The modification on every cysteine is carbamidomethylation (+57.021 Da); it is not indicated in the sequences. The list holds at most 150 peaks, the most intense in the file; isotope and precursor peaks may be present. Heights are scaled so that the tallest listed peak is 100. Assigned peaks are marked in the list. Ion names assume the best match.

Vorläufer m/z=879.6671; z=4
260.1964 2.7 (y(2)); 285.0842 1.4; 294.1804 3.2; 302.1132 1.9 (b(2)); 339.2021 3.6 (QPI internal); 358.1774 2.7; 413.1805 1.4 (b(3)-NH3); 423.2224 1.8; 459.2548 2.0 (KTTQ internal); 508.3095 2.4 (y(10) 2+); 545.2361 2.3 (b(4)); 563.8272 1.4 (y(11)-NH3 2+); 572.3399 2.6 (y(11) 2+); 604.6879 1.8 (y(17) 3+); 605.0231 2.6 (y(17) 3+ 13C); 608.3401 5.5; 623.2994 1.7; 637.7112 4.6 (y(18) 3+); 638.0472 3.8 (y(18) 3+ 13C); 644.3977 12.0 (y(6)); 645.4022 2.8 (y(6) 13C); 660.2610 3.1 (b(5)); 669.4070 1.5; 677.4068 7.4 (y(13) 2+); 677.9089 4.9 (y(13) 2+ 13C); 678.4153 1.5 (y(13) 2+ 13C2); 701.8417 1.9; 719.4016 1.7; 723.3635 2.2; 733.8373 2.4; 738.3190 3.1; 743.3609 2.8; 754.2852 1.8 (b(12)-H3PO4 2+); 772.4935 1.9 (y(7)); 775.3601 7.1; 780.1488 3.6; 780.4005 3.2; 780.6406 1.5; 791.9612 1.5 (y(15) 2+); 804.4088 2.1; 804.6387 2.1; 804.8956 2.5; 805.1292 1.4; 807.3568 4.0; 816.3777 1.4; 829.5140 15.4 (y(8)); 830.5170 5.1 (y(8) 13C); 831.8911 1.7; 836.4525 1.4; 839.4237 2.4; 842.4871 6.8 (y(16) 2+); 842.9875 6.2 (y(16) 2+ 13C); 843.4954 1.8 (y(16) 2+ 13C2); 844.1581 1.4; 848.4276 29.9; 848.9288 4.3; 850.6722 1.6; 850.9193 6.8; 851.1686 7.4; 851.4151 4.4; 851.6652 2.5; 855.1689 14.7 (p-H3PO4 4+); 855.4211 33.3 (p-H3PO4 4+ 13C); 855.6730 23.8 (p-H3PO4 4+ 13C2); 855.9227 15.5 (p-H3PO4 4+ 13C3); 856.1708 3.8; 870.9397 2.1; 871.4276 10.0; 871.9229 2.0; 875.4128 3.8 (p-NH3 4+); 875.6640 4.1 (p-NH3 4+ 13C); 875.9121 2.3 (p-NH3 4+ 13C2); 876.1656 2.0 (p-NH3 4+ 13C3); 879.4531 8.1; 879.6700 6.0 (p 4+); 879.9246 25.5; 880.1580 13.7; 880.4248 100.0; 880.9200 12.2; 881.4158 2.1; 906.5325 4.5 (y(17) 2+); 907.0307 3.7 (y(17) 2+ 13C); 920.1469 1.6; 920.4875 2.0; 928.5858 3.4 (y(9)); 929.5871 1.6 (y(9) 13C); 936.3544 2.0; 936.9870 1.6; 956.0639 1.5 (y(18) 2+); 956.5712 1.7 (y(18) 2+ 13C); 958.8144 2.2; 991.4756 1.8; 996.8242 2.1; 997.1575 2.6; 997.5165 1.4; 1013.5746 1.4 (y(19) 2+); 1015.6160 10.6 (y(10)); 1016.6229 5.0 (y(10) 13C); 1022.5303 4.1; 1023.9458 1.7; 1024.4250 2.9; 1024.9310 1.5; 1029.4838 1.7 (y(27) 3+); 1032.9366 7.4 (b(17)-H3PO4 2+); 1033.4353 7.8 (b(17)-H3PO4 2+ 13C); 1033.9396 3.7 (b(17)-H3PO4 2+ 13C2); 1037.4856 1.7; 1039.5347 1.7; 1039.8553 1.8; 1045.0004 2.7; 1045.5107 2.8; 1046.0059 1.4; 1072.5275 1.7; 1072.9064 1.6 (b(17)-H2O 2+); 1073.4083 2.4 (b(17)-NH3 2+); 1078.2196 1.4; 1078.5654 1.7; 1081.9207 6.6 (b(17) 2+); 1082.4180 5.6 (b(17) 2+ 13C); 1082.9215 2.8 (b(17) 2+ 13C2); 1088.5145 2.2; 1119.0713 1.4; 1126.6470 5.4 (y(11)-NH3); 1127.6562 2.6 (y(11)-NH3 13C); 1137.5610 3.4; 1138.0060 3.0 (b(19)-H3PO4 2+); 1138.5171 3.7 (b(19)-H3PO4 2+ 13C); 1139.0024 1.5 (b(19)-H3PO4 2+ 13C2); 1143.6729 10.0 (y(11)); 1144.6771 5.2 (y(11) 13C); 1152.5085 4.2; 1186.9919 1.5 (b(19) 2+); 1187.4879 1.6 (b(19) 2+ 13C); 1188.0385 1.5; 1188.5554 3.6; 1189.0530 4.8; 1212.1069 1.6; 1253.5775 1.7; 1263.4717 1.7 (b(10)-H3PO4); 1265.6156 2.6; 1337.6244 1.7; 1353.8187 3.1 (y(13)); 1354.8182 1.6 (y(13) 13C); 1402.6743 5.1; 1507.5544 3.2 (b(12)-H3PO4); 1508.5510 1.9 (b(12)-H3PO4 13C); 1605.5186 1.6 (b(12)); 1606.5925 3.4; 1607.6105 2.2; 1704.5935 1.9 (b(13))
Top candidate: WDKDDFES[Phospho]EEEDVKTTQPIQSVGKPSSIIK
Assignment confidence: secure
Not ruled out: nothing close
Calculated monoisotopic mass: 3514.6393 Da | Mass error: +0.0 ppm | Matched intensity: 46% | Bonds covered: 17 of 29 | Source protein: E3 ubiquitin-protein ligase RBBP6 (Rbbp6, P97868) | Location: 1322-1351 | Precursor neutral mass: 3514.639 Da | Stretches of unproven order: W1-D2, F6-E11, T16-Q17, P18-I19, P25-I28, I29-K30

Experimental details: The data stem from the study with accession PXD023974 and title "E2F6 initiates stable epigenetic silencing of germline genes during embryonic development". The specimen is from Mus musculus. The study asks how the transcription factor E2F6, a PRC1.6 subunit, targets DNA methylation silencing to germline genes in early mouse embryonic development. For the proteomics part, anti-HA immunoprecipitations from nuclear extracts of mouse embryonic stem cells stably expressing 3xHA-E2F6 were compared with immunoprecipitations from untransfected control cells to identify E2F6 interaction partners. MS used: Q Exactive Plus.